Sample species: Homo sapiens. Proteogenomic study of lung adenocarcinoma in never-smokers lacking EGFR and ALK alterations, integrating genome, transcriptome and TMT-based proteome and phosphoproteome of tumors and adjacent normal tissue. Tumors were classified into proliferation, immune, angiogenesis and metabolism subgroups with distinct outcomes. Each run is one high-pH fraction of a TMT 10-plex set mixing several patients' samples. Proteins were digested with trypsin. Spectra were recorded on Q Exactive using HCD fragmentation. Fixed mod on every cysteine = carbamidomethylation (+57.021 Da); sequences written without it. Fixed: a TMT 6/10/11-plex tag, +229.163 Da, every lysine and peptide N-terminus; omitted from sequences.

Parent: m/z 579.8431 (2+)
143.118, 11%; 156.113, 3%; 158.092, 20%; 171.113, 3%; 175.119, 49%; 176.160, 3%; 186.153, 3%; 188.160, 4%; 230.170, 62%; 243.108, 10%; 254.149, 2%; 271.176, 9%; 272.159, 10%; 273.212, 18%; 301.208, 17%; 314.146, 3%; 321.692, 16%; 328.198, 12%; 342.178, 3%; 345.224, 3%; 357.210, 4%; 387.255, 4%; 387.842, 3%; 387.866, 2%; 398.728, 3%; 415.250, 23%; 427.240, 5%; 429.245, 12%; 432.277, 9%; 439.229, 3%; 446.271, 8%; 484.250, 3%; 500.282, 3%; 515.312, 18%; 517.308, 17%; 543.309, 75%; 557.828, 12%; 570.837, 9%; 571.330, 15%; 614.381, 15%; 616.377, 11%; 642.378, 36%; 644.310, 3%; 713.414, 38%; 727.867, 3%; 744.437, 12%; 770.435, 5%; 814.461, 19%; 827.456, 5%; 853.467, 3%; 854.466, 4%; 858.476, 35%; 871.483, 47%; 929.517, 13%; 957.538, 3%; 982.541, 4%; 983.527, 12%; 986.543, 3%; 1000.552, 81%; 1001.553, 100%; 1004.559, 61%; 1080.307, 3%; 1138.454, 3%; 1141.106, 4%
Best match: ANQVATGIR
Conf.: high, 99%
Chemical formula: C46[13C]4H88N15[15N]O15
Theoretical neutral mass: 1157.6720 Da
Mass error: -0.3 ppm
Explained intensity: 62%
Bonds covered: 8 of 8
Source protein: Scinderin (SCIN, Q9Y6U3)
Order not shown by the fragments: none
Matched peaks: 143.12 = internal-VA-CO, 158.09 = y1-NH3, 171.11 = internal-VA, 175.12 = y1, 230.17 = tag ion, 243.11 = internal-NQ, 254.15 = internal-VAT-H2O, 271.18 = y2-NH3, 272.16 = internal-VAT, 273.21 = a1, 301.21 = b1, 328.20 = y3-NH3, 342.18 = internal-NQV, 345.22 = y3, 387.26 = a2, 415.25 = b2, 429.25 = y4-NH3, 446.27 = y4, 500.28 = y5-NH3, 515.31 = a3, 517.31 = y5, 543.31 = b3, 570.84 = precursor-H2O 2+, 571.33 = precursor-NH3 2+, 614.38 = a4, 616.38 = y6, 642.38 = b4, 713.41 = b5, 744.44 = y7, 814.46 = b6, 853.47 = b7-H2O, 858.48 = y8, 871.48 = b7